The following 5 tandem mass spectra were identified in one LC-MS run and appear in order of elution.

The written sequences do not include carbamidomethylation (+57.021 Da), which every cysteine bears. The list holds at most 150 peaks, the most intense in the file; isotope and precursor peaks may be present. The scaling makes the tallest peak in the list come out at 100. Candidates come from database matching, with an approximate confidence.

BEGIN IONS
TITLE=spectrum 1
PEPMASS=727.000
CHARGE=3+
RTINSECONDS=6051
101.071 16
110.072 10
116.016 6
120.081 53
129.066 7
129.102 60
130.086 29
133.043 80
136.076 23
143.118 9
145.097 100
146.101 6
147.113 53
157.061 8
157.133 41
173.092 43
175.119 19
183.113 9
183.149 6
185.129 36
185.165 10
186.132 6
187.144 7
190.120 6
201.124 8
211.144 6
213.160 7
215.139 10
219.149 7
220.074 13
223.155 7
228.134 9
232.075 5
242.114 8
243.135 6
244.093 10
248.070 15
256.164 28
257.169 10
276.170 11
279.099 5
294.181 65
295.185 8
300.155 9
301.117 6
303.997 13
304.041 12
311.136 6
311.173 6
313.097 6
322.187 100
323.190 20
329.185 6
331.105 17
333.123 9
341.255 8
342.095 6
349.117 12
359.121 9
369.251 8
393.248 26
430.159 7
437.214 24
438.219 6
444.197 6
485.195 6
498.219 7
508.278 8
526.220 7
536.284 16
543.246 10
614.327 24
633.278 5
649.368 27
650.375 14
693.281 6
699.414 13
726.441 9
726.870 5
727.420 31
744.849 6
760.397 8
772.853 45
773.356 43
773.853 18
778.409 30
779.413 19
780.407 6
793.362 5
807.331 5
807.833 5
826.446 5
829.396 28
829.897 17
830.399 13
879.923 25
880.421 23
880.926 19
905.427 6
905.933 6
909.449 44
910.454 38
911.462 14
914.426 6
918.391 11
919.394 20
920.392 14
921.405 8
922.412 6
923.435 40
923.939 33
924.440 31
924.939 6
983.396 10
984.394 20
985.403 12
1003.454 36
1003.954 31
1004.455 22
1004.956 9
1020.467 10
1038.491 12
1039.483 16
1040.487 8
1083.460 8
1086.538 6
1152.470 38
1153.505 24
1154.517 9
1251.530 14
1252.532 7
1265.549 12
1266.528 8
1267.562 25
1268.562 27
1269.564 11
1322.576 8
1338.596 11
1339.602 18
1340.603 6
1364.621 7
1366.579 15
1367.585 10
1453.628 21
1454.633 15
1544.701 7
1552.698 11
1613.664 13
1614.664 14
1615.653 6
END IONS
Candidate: TACSTLGCLEREEYDVFK isolated at M+1
Certainty: 99%
Ion assignments: a2 (145.10); imm. C(cam) (133.04); y2 (294.18); y1-H2O (129.10); imm. F (120.08); y1 (147.11); y12++ (772.85); b2 (173.09); y12++ isotope (773.36); y15++ (923.44); y16++ (1003.45); y15++ isotope (923.94); y15++ 2nd isotope (924.44); y16++ isotope (1003.95); y1-NH3 (130.09); y13++ (829.40); y3 (393.25); y14++ (879.92); y14++ isotope (880.42); imm. Y (136.08); y16++ 2nd isotope (1004.46); y14++ 2nd isotope (880.93); y12++ 2nd isotope (773.85); y13++ isotope (829.90); internal-CST-H2O (331.11); y13++ 2nd isotope (830.40); internal-CST (349.12); y2-H2O (276.17); y16++ 3rd isotope (1004.96); b3 (333.12); y4 (508.28); y2 isotope (295.19); y12 (1544.70); y15-H2O++ (914.43); a2 isotope (146.10); y15++ 3rd isotope (924.94)

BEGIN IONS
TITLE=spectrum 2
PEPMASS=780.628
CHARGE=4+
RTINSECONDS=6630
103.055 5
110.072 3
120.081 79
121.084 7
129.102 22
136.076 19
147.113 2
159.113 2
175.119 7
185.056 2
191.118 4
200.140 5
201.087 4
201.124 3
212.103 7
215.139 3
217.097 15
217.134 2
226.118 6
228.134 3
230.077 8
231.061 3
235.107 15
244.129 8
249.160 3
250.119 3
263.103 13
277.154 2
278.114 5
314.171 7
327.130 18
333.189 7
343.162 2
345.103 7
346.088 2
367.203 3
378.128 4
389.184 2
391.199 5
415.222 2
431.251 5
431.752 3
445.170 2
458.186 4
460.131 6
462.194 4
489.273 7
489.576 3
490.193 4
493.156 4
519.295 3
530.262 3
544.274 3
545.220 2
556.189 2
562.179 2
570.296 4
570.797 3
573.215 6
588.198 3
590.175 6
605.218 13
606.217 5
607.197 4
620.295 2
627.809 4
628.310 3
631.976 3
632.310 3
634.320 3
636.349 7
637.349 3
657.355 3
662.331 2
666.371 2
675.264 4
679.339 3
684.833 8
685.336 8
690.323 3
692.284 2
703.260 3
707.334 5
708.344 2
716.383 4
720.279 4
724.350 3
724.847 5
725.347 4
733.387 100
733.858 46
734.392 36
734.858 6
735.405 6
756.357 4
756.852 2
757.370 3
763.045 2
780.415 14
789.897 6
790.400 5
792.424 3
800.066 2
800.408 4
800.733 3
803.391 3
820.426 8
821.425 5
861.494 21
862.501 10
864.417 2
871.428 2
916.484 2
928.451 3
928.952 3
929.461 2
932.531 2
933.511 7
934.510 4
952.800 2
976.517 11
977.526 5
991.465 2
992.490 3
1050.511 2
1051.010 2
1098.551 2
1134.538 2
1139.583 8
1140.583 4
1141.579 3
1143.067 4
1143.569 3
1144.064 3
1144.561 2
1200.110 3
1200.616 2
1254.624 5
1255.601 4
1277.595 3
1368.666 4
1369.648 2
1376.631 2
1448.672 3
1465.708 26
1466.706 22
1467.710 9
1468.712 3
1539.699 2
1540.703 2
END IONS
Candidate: FDDDNILSVDKNYIPNDYDKPFGVSAR isolated at M+2
Certainty: 99%
Ion assignments: y7 (733.39); imm. F (120.08); y7 isotope (734.39); y13 (1465.71); y13 isotope (1466.71); y8 (861.49); imm. Y (136.08); internal-PND (327.13); a2 (235.11); b2 (263.10); internal-PNDYD (605.22); y9 (976.52); y8 isotope (862.50); y13 2nd isotope (1467.71); y12++ isotope (685.34); y10 (1139.58); y12++ (684.83); internal-DK (244.13); internal-DN (230.08); y6 (636.35); y5 (489.27); internal-DDN (345.10); y1 (175.12); internal-PN (212.10); imm. F isotope (121.08); y3 (333.19); y14++ (789.90); internal-DDDN (460.13); b5-NH3 (590.18); y9 isotope (977.53); internal-NY (278.11); y8++ (431.25); internal-NI-CO (200.14); y13-NH3++ (724.85); y14++ isotope (790.40); internal-PNDYD isotope (606.22); internal-NYI (391.20); y11 (1254.62); internal-PNDY (490.19); internal-DDNI (458.19); y10 isotope (1140.58); y21+++ isotope (800.41); y20++ (1143.07); y10++ (570.30); b5 (607.20); b3 (378.13); y12 (1368.67); b6 (720.28); b4 (493.16); y7-NH3 (716.38); y11++ (627.81); y13-NH3++ isotope (725.35); internal-DD (231.06); y16++ (928.45); internal-YI-CO (249.16); y7++ (367.20); y13-NH3 (1448.67); y20++ 2nd isotope (1144.06); y11++ isotope (628.31); y10 2nd isotope (1141.58); y8++ isotope (431.75); internal-NY-CO (250.12); y10++ isotope (570.80); b6-NH3 (703.26); y16++ isotope (928.95); y13 3rd isotope (1468.71); y20++ isotope (1143.57); internal-LS (201.12); internal-NI (228.13); y6 isotope (637.35); internal-KNYI (519.30); y13-H2O++ (724.35); y17++ (992.49); y4-NH3 (415.22); y20-NH3++ (1134.54); y21+++ (800.07); internal-DDD (346.09); y16++ 2nd isotope (929.46); internal-DNI (343.16); y15++ (871.43); a6 (692.28); b12 (1376.63); y20++ 3rd isotope (1144.56); internal-YI (277.15); b13 (1539.70); b13 isotope (1540.70)

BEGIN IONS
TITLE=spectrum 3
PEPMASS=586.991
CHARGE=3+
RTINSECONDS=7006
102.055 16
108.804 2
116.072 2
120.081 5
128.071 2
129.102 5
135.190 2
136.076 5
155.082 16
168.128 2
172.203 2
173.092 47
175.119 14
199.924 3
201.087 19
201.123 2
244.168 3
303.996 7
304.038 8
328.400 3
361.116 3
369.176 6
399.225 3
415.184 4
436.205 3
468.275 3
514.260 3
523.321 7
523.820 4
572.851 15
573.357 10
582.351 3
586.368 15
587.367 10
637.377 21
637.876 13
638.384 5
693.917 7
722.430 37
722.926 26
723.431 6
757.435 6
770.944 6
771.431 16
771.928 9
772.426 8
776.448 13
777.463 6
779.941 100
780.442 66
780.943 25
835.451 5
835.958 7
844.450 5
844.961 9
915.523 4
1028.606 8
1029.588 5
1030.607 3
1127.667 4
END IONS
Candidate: AEN[Deamidated]GLEVIRPLIFMR
Certainty: 90%
Ion assignments: y13++ (779.94); y13++ isotope (780.44); a2 (173.09); y12++ (722.43); y12++ isotope (722.93); y13++ 2nd isotope (780.94); y10++ (637.38); b2 (201.09); y13-NH3++ (771.43); imm. E (102.06); y9++ (572.85); y1 (175.12); y6 (776.45); y10++ isotope (637.88); y9++ isotope (573.36); y13-NH3++ isotope (771.93); y8-NH3 (1028.61); y13-NH3++ 2nd isotope (772.43); y8++ (523.32); y11++ (693.92); y14-NH3++ (835.96); y12++ 2nd isotope (723.43); y13-H2O++ (770.94); imm. F (120.08); y14-H2O++ (835.45); y10++ 2nd isotope (638.38); y7-NH3 (915.52); y9-NH3 (1127.67); y8++ isotope (523.82); internal-EN[Deamidated]GL (415.18); internal-GLEV (399.23); y3-NH3 (436.21)

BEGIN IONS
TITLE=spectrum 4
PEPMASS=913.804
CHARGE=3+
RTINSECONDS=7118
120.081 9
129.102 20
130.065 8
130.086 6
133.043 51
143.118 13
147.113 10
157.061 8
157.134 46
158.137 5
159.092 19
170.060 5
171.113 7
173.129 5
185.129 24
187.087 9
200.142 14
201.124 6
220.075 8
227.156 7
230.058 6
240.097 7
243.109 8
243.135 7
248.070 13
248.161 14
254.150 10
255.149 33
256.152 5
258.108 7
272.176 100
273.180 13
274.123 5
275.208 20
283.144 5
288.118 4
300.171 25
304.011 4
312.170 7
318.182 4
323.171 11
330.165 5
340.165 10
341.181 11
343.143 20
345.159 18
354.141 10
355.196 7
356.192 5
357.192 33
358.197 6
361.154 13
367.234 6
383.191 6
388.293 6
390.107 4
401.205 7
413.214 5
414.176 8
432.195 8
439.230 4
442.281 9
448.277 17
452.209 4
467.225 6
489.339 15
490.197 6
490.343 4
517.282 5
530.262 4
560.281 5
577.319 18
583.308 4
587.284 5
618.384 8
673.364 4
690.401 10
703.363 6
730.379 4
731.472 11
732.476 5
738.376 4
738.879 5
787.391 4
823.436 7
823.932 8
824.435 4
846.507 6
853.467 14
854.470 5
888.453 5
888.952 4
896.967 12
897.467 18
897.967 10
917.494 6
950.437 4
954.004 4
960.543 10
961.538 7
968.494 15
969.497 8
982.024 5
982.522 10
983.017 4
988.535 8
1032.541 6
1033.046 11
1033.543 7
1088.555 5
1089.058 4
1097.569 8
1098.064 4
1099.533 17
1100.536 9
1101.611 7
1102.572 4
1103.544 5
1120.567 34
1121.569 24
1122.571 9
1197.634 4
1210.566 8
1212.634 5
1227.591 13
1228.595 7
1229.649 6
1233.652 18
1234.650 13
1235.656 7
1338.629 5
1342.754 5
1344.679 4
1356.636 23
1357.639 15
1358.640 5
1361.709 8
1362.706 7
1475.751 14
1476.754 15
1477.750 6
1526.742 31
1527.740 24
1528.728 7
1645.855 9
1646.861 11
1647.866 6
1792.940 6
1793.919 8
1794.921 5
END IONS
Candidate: ALCSLETGIFGLNQICNDLETIKK isolated at M+2
Certainty: 99%
Ion assignments: imm. C(cam) (133.04); a2 (157.13); y9 (1120.57); y9 isotope (1121.57); b2 (185.13); internal-LCS-H2O (343.14); y2 (275.21); y1-H2O (129.10); b3 (345.16); y15++ isotope (897.47); y10 (1233.65); y12 isotope (1476.75); y4 (489.34); y12 (1475.75); y10 isotope (1234.65); internal-LCS (361.15); y15++ (896.97); y14 isotope (1646.86); y6 (731.47); y18++ isotope (1033.05); y1 (147.11); y8 (960.54); y17++ isotope (982.52); y15++ 2nd isotope (897.97); y9 2nd isotope (1122.57); imm. F (120.08); y14 (1645.86); b4-H2O (414.18); y5 (618.38); y14++ isotope (823.93); b4 (432.20); y11 (1361.71); internal-LETG (401.21); y10 2nd isotope (1235.66); y11 isotope (1362.71); y14++ (823.44); y8 isotope (961.54); y18++ 2nd isotope (1033.54); y18++ (1032.54); y15 (1792.94); y14 2nd isotope (1647.87); y12 2nd isotope (1477.75); internal-CSLE (490.20); y3 (388.29); y1-NH3 (130.09); internal-GLNQ (413.21); y9-NH3 (1103.54); y12++ isotope (738.88); internal-LNQ (356.19); y6 isotope (732.48); y17++ (982.02); internal-SLE (330.17); a2 isotope (158.14); y15-NH3++ (888.45); y19-NH3++ (1088.56); internal-GIF (318.18); internal-ETG (288.12); y11-NH3 (1344.68); y17++ 2nd isotope (983.02); y14++ 2nd isotope (824.44); y19-NH3++ isotope (1089.06); y12++ (738.38); y15-NH3++ isotope (888.95); y4 isotope (490.34); internal-CND (390.11)

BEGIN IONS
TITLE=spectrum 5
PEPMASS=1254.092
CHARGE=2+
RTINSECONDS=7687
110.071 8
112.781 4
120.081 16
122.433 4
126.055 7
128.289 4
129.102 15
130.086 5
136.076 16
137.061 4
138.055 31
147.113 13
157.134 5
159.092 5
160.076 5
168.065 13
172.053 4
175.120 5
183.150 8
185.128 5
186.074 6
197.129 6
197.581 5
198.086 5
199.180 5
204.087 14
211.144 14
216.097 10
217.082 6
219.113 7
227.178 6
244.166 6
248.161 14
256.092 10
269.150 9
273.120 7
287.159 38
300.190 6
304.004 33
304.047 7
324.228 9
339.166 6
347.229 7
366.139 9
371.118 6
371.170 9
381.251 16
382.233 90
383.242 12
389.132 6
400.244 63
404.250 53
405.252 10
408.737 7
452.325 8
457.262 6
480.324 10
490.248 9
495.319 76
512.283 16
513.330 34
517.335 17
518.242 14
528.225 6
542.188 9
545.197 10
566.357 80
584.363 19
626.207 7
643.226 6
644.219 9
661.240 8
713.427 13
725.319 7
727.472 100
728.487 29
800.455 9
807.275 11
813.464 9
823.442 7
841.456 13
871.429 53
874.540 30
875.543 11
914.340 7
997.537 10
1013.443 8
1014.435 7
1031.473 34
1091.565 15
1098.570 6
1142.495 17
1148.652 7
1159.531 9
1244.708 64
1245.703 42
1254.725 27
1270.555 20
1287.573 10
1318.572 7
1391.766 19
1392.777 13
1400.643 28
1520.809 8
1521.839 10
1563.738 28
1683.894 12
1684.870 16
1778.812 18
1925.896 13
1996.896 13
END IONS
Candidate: DTGN[Deamidated]GNTYYEFPSWFPLIGVTK
Certainty: 90%
Ion assignments: y7 (727.47); y11 (1244.71); y4 (404.25); y11 isotope (1245.70); y8 (874.54); y12 (1391.77); y5 (517.34); imm. F (120.08); imm. Y (136.08); internal-PLIG (381.25); y1-H2O (129.10); y2 (248.16); internal-FPSW (518.24); y12 isotope (1392.78); y1 (147.11); y14 (1683.89); b8-NH3 (807.28); y8 isotope (875.54); y4 isotope (405.25); b3-H2O (256.09); internal-PSW (371.17); b7-NH3 (644.22); b6-H2O (542.19); internal-PLI (324.23); y13 (1520.81); b7 (661.24); internal-GNT (273.12); y3 (347.23); b7-H2O (643.23); b2 (217.08); b4 (389.13); b4-H2O (371.12); imm. W (159.09); y1-NH3 (130.09)

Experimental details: Sampled organism(s): Helicobacter cinaedi CCUG 18818 = ATCC BAA-847. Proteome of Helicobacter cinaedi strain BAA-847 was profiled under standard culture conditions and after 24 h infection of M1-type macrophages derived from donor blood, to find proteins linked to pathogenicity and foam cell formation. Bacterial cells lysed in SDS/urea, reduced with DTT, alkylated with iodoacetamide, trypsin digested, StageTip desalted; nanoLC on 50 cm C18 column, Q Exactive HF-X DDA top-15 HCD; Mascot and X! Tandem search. The sample was digested using trypsin.